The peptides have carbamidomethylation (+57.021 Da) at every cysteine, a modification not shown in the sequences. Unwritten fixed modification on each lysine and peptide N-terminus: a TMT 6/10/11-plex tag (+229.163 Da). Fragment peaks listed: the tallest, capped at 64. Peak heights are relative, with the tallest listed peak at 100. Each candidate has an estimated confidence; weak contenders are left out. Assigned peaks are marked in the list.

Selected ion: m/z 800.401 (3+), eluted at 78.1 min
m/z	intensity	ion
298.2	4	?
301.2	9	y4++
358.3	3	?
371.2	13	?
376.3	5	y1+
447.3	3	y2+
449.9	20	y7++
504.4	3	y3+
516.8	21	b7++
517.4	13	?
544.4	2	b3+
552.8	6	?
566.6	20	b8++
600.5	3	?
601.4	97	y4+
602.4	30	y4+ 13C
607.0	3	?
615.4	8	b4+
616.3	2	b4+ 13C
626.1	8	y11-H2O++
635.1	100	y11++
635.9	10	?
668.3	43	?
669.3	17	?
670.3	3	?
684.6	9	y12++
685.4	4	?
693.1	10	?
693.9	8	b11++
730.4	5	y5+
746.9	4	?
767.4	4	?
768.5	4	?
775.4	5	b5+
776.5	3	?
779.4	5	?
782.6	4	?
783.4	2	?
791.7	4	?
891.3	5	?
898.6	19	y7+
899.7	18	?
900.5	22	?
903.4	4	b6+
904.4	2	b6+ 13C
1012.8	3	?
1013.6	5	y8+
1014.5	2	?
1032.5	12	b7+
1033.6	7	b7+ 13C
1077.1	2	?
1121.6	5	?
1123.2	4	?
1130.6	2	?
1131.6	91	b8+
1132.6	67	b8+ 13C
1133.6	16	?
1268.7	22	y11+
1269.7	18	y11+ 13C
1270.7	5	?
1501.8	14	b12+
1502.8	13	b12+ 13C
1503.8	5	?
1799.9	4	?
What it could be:
- QEGACQEVPTGDPAEPGAK | 0.99
Modifications: only the fixed ones; Chemical formula: C95[13C]8H165N25[15N]2O36S; Theoretical neutral mass: 2398.1840 Da; Matched intensity: 71%; Source protein: tRNA-dihydrouridine(47) synthase [NAD(P)(+)]-like (Dus3l, Q91XI1); Taxon: Mus musculus; Measured neutral mass: 2398.181 Da

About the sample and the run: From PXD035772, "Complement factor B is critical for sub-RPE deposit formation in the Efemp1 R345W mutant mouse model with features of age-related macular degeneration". In terms of species, the sample is from Mus musculus. Whole eyes minus lens; reduction, alkylation, ethanol-chloroform precipitation, trypsin digestion, TMT11 labelling, pooled, high-pH reversed-phase fractionation into 12 fractions, SPS-MS3 on Orbitrap Fusion Lumos. Protein cleavage by trypsin. Run on Orbitrap Fusion Lumos, fragmented with CID. MS2 resolution: low (0.5 m/z tolerance).